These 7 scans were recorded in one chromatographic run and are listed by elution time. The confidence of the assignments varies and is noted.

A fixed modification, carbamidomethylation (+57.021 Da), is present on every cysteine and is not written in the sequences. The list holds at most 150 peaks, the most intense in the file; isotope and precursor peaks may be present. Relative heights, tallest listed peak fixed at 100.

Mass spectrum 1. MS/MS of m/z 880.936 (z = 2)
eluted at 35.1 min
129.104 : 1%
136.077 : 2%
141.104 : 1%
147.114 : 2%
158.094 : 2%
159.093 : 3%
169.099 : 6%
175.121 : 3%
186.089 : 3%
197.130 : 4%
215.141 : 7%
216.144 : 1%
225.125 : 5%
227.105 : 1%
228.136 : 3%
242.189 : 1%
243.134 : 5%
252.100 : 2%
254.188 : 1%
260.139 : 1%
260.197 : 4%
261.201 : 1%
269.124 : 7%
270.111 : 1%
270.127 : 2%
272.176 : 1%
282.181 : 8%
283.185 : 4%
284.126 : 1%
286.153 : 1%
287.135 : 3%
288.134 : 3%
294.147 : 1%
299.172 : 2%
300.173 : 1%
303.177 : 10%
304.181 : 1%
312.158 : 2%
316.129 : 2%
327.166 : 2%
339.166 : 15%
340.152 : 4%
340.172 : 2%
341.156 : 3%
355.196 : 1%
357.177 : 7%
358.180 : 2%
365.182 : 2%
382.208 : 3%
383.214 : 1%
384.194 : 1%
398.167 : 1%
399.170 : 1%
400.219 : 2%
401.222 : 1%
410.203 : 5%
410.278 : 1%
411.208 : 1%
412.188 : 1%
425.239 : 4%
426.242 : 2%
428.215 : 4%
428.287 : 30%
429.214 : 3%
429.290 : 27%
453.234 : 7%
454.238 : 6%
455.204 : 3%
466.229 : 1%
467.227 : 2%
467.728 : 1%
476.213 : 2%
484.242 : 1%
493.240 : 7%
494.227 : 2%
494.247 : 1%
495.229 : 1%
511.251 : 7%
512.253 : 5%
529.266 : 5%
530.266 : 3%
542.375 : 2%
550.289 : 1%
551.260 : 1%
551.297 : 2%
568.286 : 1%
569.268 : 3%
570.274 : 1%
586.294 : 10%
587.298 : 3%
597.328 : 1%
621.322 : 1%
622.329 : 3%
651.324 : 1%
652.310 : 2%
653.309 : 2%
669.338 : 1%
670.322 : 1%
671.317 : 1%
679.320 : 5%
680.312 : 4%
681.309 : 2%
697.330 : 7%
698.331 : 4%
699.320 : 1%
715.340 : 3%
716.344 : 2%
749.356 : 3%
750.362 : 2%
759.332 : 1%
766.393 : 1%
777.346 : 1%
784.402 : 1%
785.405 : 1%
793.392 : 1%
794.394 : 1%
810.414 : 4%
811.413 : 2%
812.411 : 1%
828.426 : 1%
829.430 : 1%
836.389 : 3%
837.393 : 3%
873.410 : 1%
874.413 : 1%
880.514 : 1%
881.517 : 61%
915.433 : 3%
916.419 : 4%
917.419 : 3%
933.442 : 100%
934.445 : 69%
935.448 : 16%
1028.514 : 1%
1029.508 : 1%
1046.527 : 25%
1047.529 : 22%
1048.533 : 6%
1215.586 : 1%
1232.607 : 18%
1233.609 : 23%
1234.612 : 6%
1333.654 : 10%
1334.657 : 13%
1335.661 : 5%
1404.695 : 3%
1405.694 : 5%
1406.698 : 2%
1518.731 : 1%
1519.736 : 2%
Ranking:
#1 Q(deam)LNATWLPSYGPEQR, secure
Intensity explained: 60% | Residues whose order the peaks leave open: Q1-L2, G11-E13
Interpreted peaks: 136.08 Y immonium, 158.09 y1-NH3, 159.09 W immonium, 175.12 y1, 186.09 int NA, 215.14 a2, 216.14 a2 iso1, 225.13 b2-H2O, 227.11 int PE, 228.14 int LN, 243.13 b2, 260.14 int TW-CO, 269.12 int NAT-H2O, 270.13 int NAT-H2O iso1, 272.18 int WL-CO, 284.13 int GPE, 286.15 y2-NH3, 287.14 int NAT, 288.13 int TW, 299.17 int LNA, 300.17 int WL, 303.18 y2, 304.18 y2 iso1, 339.17 b3-H2O, 340.15 b3-NH3, 340.17 b3-H2O iso1, 357.18 b3, 358.18 b3 iso1, 400.22 a4, 401.22 a4 iso1, 410.20 b4-H2O, 411.21 b4-H2O iso1, 428.22 b4, 467.23 y8^2+, 467.73 y8^2+ iso1, 511.25 b5-H2O, 512.25 b5-H2O iso1, 529.27 b5, 530.27 b5 iso1, 568.29 y5-H2O, 569.27 y5-NH3, 570.27 y5-NH3 iso1, 586.29 y5, 587.30 y5 iso1, 697.33 b6-H2O, 698.33 b6-H2O iso1, 715.34 b6, 716.34 b6 iso1, 749.36 y6, 750.36 y6 iso1, 810.41 b7-H2O, 811.41 b7-H2O iso1, 812.41 b7-H2O iso2, 828.43 b7, 829.43 b7 iso1, 836.39 y7, 837.39 y7 iso1, 915.43 y8-H2O, 916.42 y8-NH3, 917.42 y8-NH3 iso1, 933.44 y8, 934.45 y8 iso1, 935.45 y8 iso2, 1028.51 y9-H2O, 1029.51 y9-NH3, 1046.53 y9, 1047.53 y9 iso1, 1048.53 y9 iso2, 1333.65 y11, 1334.66 y11 iso1, 1335.66 y11 iso2, 1404.70 y12, 1518.73 y13, 1519.74 y13 iso1

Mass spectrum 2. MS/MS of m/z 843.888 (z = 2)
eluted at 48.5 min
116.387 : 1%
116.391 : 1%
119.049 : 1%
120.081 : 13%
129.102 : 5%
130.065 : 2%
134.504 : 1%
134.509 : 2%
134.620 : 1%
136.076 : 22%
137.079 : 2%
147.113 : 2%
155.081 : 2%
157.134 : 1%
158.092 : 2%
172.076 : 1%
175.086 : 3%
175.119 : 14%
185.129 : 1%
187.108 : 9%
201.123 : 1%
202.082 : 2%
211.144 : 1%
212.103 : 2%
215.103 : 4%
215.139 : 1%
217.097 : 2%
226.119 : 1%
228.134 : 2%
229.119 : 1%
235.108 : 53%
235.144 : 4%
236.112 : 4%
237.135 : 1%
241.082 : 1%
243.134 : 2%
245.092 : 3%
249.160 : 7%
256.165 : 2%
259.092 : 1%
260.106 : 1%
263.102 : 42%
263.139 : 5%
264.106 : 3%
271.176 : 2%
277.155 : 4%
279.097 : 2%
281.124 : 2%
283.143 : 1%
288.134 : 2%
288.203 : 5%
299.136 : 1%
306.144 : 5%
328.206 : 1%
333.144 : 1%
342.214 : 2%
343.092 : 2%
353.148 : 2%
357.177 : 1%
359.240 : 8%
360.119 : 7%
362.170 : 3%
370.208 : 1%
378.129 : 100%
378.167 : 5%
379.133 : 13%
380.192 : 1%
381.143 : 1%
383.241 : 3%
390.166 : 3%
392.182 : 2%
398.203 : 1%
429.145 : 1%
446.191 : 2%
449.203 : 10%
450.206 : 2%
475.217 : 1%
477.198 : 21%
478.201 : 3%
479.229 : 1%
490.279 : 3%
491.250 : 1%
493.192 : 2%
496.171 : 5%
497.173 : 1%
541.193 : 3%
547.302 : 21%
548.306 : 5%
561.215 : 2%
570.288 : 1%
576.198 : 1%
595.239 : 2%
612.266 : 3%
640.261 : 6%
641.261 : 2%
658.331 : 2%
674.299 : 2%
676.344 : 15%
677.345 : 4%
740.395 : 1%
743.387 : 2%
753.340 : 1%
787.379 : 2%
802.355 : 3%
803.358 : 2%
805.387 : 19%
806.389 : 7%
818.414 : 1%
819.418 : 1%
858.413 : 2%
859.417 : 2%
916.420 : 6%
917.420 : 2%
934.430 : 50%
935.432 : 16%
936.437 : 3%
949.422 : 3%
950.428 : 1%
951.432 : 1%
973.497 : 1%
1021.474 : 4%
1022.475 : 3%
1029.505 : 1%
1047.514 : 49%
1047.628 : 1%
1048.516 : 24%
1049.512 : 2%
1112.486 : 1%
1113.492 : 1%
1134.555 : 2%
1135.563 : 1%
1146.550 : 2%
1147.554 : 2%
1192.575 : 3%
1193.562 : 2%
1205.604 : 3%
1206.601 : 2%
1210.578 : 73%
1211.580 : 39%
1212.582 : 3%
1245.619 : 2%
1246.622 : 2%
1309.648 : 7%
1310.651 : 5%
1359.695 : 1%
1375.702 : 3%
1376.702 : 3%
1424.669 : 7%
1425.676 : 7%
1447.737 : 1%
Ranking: unidentified

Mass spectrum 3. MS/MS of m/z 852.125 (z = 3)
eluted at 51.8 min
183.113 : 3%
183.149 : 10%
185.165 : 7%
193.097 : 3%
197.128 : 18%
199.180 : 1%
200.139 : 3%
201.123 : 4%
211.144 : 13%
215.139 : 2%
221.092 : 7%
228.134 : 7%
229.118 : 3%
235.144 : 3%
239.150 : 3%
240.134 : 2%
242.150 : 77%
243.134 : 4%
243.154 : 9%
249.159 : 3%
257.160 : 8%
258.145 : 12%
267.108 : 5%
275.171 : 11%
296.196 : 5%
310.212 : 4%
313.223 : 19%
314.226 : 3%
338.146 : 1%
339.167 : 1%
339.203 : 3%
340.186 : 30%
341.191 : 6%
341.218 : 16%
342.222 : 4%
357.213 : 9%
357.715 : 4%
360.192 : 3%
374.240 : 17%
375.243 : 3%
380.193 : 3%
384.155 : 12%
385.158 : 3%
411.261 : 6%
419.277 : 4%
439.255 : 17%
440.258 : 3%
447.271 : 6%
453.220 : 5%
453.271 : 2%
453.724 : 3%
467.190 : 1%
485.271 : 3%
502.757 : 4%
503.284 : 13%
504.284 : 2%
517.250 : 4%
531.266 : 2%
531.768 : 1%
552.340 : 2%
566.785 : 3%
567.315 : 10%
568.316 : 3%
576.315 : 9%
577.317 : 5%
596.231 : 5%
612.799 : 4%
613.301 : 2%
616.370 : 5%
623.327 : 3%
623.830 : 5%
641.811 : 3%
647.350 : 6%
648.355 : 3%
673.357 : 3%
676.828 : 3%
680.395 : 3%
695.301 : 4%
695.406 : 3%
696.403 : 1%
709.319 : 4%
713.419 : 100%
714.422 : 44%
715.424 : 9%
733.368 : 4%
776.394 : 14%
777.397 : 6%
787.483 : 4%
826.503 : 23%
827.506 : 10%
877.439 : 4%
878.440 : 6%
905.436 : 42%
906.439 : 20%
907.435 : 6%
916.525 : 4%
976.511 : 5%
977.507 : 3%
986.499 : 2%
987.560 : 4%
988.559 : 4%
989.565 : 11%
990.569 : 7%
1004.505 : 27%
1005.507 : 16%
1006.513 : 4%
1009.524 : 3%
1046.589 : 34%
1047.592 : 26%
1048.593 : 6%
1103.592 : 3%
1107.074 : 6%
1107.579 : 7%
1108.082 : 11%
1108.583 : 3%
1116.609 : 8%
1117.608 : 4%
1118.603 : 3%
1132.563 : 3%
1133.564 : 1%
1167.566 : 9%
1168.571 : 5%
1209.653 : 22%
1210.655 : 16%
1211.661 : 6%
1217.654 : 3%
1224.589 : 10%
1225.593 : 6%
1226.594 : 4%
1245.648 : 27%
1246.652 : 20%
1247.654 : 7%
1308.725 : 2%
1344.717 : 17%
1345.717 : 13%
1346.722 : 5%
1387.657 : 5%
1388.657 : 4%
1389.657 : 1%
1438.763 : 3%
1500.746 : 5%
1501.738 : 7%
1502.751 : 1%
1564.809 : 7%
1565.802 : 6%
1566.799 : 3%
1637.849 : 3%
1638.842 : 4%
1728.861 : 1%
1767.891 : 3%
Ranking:
#1 GALVPVLHEAQ(deam)EVYGYLPLEVQK as its M+1 isotope, probable
Intensity explained: 74% | Residues whose order the peaks leave open: G1-L3, P5-H8, Q22-K23
Interpreted peaks: 183.15 int LP-CO, 193.10 int YG-CO, 197.13 int VP, 200.14 int VQ-CO, 201.12 int EV-CO, 211.14 int LP, 215.14 int LE-CO, 221.09 int YG, 228.13 int VQ, 229.12 int EV, 242.15 b3, 243.13 int LE, 243.15 b3 iso1, 257.16 y2-H2O, 258.15 y2-NH3, 267.11 int HE, 275.17 y2, 296.20 int VPV, 310.21 int LVP, 313.22 a4, 314.23 a4 iso1, 338.15 int HEA, 340.19 int PLE, 341.19 int PLE iso1, 341.22 b4, 342.22 b4 iso1, 357.21 y6^2+, 357.72 y6^2+ iso1, 374.24 y3, 375.24 y3 iso1, 380.19 int LHE, 384.16 int YGY, 385.16 int YGY iso1, 439.26 int PLEV, 440.26 int PLEV iso1, 447.27 int PVLH, 453.27 int LPLE, 467.19 int HEAQ(deam), 485.27 y4-H2O, 503.28 y4, 504.28 y4 iso1, 567.32 int PLEVQ, 568.32 int PLEVQ iso1, 576.32 int PVLHE, 577.32 int PVLHE iso1, 616.37 y5, 623.33 b12^2+, 623.83 b12^2+ iso1, 647.35 int PVLHEA, 648.36 int PVLHEA iso1, 695.41 y6-H2O, 696.40 y6-H2O iso1, 713.42 y6, 714.42 y6 iso1, 715.42 y6 iso2, 787.48 b8, 826.50 y7, 827.51 y7 iso1, 916.53 b9, 987.56 b10, 988.56 b10 iso1, 989.57 y8, 990.57 y8 iso1, 1046.59 y9, 1047.59 y9 iso1, 1048.59 y9 iso2, 1107.07 y19^2+, 1107.58 y19^2+ iso1, 1108.08 y19^2+ iso2, 1108.58 y19^2+ iso3, 1116.61 b11, 1117.61 b11 iso1, 1118.60 b11 iso2, 1209.65 y10, 1210.66 y10 iso1, 1211.66 y10 iso2, 1217.65 a12, 1245.65 b12, 1246.65 b12 iso1, 1247.65 b12 iso2, 1308.73 y11, 1344.72 b13, 1345.72 b13 iso1, 1346.72 b13 iso2, 1564.81 b15, 1565.80 b15 iso1, 1566.80 b15 iso2, 1637.85 y14, 1638.84 y14 iso1

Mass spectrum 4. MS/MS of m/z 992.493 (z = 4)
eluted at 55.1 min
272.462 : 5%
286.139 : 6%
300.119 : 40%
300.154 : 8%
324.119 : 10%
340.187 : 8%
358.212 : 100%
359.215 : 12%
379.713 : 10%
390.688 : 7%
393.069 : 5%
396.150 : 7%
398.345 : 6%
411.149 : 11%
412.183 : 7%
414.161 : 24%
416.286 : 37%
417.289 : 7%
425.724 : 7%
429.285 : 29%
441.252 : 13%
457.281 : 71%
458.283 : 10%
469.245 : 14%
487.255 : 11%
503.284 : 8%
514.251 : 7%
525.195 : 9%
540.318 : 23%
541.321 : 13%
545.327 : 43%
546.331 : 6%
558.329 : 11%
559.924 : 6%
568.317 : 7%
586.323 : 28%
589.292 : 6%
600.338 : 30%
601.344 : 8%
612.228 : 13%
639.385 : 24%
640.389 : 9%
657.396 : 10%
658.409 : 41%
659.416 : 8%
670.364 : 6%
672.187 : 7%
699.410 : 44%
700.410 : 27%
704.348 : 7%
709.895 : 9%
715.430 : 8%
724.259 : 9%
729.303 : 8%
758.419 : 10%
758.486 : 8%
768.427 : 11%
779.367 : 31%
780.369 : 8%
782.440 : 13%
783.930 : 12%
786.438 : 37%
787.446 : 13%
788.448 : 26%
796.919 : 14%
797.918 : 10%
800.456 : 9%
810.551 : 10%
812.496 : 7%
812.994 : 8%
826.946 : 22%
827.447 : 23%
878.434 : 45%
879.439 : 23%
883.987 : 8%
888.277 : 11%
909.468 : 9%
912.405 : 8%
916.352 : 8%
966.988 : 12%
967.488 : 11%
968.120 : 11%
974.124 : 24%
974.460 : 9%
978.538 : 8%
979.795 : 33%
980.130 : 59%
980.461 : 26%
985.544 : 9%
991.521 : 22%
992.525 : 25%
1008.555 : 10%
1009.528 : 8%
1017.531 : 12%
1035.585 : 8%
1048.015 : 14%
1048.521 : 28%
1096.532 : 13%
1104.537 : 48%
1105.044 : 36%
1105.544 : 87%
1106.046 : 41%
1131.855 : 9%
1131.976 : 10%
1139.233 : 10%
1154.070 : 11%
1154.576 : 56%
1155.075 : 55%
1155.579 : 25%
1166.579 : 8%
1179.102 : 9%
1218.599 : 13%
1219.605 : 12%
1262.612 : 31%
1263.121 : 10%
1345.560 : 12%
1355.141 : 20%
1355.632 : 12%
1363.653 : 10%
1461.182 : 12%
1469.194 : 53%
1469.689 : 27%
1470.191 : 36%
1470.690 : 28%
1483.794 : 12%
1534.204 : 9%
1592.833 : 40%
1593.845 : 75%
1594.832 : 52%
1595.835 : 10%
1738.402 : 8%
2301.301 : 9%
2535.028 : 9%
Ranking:
#1 IEPFLVTVEPDSNSEVNYNSHPGQEFNYVIEGVLK as its M+3 isotope, favoured
#2 IEPFLVTVEPDSN(deam)SEVNYNSHPGQEFNYVIEGVLK as its M+2 isotope, outside chance
A deamidated peptide is hard to tell from a heavier isotope of the unmodified one.
Interpreted peaks for the leading candidate: 286.14 int EGV, 300.12 int PDS, 300.15 int IEG, 340.19 b3, 358.21 int PFL, 359.22 int PFL iso1, 412.18 int PGQE, 414.16 int PDSN, 416.29 y4, 417.29 y4 iso1, 457.28 int PFLV, 458.28 int PFLV iso1, 469.25 b4-H2O, 487.26 b4, 545.33 y5, 546.33 y5 iso1, 558.33 int PFLVT, 600.34 b5, 601.34 b5 iso1, 657.40 int PFLVTV, 658.41 y6, 659.42 y6 iso1, 699.41 b6, 700.41 b6 iso1, 782.44 b7-H2O, 796.92 y14^2+, 800.46 b7, 1104.54 y19^2+, 1105.04 y19^2+ iso1, 1105.54 y19^2+ iso2, 1106.05 y19^2+ iso3, 1154.07 y20^2+, 1154.58 y20^2+ iso1, 1155.08 y20^2+ iso2, 1155.58 y20^2+ iso3, 1218.60 y21^2+, 1592.83 y14, 1593.85 y14 iso1

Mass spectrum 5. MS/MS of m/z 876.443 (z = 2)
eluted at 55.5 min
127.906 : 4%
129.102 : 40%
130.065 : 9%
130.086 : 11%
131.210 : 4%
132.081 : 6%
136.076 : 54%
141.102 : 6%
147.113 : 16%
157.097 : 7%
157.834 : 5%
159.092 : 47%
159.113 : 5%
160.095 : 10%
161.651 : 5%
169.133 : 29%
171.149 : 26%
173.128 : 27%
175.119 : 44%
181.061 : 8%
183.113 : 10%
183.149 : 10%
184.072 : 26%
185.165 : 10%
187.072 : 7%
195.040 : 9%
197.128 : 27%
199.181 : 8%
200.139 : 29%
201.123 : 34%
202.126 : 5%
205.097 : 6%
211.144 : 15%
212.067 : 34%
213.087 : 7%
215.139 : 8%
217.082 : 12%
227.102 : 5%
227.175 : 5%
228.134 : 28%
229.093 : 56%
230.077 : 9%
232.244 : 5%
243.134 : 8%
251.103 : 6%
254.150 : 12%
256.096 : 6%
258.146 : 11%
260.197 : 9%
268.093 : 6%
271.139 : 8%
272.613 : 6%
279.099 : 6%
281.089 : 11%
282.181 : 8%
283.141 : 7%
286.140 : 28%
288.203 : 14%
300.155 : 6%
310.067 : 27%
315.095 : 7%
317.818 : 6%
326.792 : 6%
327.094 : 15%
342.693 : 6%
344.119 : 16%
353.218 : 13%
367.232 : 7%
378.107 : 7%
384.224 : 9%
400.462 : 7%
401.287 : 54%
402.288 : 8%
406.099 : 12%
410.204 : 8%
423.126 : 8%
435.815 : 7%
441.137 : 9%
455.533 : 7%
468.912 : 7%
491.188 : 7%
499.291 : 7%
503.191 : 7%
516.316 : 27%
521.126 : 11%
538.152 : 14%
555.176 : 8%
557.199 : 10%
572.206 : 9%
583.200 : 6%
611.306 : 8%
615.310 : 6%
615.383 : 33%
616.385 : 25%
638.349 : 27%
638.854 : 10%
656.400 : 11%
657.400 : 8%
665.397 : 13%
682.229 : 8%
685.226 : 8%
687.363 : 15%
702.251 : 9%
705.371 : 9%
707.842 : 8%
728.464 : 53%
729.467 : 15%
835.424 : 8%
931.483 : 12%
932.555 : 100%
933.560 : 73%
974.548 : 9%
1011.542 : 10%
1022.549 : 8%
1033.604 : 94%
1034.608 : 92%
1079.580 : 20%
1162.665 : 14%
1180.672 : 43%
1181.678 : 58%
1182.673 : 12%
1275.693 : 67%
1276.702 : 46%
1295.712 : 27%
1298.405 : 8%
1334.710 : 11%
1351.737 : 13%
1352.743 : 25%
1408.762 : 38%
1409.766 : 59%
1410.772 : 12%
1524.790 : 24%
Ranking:
#1 NNN(deam)GGNFTGFIVDIIR, secure
Intensity explained: 45% | Residues whose order the peaks leave open: G5-N6, G9-F10
Interpreted peaks: 175.12 y1, 212.07 b2-NH3, 229.09 b2, 230.08 int N(deam)GG, 288.20 y2, 327.09 b3-NH3, 344.12 b3, 401.29 y3, 402.29 y3 iso1, 441.14 b5-NH3, 499.29 y4-NH3, 516.32 y4, 555.18 b6-NH3, 572.21 b6, 615.38 y5, 616.39 y5 iso1, 702.25 b7-NH3, 728.46 y6, 729.47 y6 iso1, 932.56 y8, 933.56 y8 iso1, 1033.60 y9, 1034.61 y9 iso1, 1162.67 y10-H2O, 1180.67 y10, 1181.68 y10 iso1, 1182.67 y10 iso2, 1334.71 y12-NH3, 1351.74 y12, 1408.76 y13, 1409.77 y13 iso1, 1410.77 y13 iso2

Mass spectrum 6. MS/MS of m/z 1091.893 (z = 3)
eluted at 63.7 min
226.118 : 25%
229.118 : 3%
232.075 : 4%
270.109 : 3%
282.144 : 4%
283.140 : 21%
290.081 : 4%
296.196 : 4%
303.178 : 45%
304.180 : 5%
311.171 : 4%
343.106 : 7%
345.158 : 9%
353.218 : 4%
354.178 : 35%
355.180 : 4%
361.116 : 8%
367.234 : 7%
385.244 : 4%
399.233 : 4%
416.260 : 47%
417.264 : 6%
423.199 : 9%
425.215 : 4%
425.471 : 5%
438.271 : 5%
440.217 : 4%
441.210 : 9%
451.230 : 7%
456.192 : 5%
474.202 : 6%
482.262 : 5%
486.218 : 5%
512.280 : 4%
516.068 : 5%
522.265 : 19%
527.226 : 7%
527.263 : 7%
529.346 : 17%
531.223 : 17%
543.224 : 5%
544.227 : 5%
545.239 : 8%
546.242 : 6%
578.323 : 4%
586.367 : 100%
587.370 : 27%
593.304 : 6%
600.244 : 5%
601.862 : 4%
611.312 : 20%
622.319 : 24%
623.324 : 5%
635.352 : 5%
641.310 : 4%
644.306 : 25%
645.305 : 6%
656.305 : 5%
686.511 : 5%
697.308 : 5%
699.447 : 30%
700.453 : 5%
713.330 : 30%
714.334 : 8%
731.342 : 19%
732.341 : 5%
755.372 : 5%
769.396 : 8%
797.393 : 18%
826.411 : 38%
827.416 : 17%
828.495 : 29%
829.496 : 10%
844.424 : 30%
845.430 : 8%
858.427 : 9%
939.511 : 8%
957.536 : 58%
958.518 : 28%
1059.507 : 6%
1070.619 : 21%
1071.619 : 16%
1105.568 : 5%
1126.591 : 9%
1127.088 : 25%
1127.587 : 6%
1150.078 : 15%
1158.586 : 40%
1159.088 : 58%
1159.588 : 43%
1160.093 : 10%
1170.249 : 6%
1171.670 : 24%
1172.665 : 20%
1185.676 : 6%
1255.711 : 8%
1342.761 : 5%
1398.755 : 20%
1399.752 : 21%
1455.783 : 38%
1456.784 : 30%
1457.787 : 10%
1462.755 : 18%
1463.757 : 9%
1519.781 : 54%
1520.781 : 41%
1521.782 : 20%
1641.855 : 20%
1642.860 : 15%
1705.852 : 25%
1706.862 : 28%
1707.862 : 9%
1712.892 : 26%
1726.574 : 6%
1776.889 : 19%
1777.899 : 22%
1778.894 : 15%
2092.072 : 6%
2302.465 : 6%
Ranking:
#1 AVECALSLIPQGASVAWGGSM(ox)TLEEIGLIQR as its M+1 isotope, secure
Intensity explained: 80% | Residues whose order the peaks leave open: A1-A5, P10-V15, G19-M21, Q30-R31
Interpreted peaks: 226.12 int PQ, 229.12 int VE, 232.08 int CA, 282.14 b3-H2O, 283.14 int PQG, 290.08 int EC, 303.18 y2, 304.18 y2 iso1, 343.11 int ECA-H2O, 345.16 int CAL, 354.18 int PQGA, 355.18 int PQGA iso1, 361.12 int ECA, 385.24 int ALSL, 399.23 y3-NH3, 416.26 y3, 417.26 y3 iso1, 441.21 int PQGAS, 474.20 int ECAL, 529.35 y4, 531.22 b5, 586.37 y5, 587.37 y5 iso1, 644.31 b6, 645.31 b6 iso1, 699.45 y6, 700.45 y6 iso1, 713.33 b7-H2O, 714.33 b7-H2O iso1, 731.34 b7, 732.34 b7 iso1, 826.41 b8-H2O, 827.42 b8-H2O iso1, 828.50 y7, 829.50 y7 iso1, 844.42 b8, 845.43 b8 iso1, 957.54 y8, 1070.62 y9, 1071.62 y9 iso1, 1126.59 y22-CH4SO^2+, 1127.09 y22-CH4SO^2+ iso1, 1127.59 y22-CH4SO^2+ iso2, 1150.08 y22-NH3^2+, 1158.59 y22^2+, 1159.09 y22^2+ iso1, 1159.59 y22^2+ iso2, 1160.09 y22^2+ iso3, 1171.67 y10, 1172.67 y10 iso1, 1398.76 y13-CH4SO, 1399.75 y13-CH4SO iso1, 1455.78 y14-CH4SO, 1456.78 y14-CH4SO iso1, 1457.79 y14-CH4SO iso2, 1462.76 y13, 1463.76 y13 iso1, 1519.78 y14, 1520.78 y14 iso1, 1521.78 y14 iso2, 1641.86 y15-CH4SO, 1642.86 y15-CH4SO iso1, 1705.85 y15, 1706.86 y15 iso1, 1707.86 y15 iso2, 1712.89 y16-CH4SO, 1776.89 y16, 1777.90 y16 iso1, 1778.89 y16 iso2

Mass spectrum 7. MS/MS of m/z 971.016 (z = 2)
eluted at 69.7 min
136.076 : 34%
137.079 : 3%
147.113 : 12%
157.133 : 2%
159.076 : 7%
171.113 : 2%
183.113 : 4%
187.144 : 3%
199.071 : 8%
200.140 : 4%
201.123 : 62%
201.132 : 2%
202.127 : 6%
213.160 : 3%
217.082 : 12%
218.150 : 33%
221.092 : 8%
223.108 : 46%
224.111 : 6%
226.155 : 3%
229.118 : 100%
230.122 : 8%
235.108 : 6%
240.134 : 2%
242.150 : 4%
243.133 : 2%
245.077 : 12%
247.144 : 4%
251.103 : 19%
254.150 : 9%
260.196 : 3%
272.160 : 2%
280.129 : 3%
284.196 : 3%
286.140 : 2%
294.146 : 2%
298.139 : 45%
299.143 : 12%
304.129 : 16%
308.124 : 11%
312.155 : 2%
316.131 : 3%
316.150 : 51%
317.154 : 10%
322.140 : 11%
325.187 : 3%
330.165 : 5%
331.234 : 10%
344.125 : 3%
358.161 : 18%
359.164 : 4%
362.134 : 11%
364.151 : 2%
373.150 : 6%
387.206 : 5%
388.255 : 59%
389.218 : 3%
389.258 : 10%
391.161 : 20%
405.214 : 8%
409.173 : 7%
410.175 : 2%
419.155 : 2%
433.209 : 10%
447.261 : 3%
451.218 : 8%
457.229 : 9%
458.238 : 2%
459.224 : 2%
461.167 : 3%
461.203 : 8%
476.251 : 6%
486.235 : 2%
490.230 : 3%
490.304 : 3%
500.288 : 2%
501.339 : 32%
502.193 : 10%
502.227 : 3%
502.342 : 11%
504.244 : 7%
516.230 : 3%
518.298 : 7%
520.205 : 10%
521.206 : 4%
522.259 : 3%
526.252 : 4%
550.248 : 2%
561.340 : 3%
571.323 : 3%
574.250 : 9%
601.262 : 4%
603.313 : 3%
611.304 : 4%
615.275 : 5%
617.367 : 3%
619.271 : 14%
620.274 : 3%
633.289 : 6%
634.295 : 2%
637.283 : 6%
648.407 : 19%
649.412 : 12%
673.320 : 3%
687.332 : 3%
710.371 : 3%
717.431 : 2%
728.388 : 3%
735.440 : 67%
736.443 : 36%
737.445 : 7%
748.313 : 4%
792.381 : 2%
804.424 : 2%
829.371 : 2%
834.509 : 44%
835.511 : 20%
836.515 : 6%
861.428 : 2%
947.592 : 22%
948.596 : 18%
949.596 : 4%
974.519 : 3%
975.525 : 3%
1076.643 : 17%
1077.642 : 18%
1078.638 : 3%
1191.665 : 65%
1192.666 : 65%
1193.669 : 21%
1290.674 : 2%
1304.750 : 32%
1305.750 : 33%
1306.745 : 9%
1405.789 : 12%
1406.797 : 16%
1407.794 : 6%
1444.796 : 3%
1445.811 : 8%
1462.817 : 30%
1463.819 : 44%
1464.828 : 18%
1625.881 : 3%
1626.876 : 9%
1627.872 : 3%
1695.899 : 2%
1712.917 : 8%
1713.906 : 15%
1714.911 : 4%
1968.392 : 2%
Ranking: unidentified

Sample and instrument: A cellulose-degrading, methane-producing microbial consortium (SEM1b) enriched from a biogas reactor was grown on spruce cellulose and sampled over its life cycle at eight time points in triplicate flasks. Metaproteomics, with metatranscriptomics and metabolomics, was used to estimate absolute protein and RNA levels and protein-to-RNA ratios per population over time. Sample conditions: organism: SEM1b microbial consortium (Ruminiclostridium thermocellum, Coprothermobacter proteolyticus, Methanothermobacter thermautotrophicus and others); material: cells from culture; medium: spruce cellulose medium; time: 13 h. Proteins were cut into peptides with trypsin. The fragmentation method was HCD, and the measurements were made on Q Exactive.